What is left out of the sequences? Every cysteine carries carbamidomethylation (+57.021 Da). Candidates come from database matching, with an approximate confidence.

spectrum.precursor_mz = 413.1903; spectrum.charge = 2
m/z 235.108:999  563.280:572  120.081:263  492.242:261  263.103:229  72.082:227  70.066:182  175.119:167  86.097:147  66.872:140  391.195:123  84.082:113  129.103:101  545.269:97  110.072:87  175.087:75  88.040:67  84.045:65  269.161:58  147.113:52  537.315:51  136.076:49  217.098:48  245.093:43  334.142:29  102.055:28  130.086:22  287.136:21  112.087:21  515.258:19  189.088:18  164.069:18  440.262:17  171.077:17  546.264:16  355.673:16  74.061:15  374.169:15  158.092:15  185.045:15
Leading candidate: DFATSER [99%]
PTMs: none | Calculated monoisotopic mass: 824.3664 Da | Mass error: -0.5 ppm | Cleavages seen: 5 of 6 | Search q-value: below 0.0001 | Source protein: GCN5-related N-acetyltransferase (Pden_3879, A1B8V1) | Organism: Paracoccus denitrificans | Measured neutral mass: 824.366 Da
Ions assigned:
m/z 235.11: a2
m/z 563.28: y5
m/z 120.08: Imm-F
m/z 492.24: y4
m/z 263.10: b2
m/z 175.12: y1
m/z 391.20: y3
m/z 545.27: y5-18
m/z 88.04: a1
m/z 84.05: Imm-E-18
m/z 245.09: b2-18
m/z 334.14: b3
m/z 102.06: Imm-E
m/z 287.14: y2-17
m/z 112.09: Imm-R-17
m/z 189.09: internal TS
m/z 171.08: internal TS-18
m/z 355.67: y6^2
m/z 74.06: Imm-T
m/z 374.17: y3-17
m/z 158.09: y1-17

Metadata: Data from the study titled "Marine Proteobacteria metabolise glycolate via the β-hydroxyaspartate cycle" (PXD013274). Biological source: Paracoccus denitrificans PD1222. Sample details: strain: PD1222; material: cells; time: mid-exponential phase; extract: SDS lysate, tryptic peptides (SP3). The protein sample was treated with trypsin for digestion. Data were collected on Q Exactive.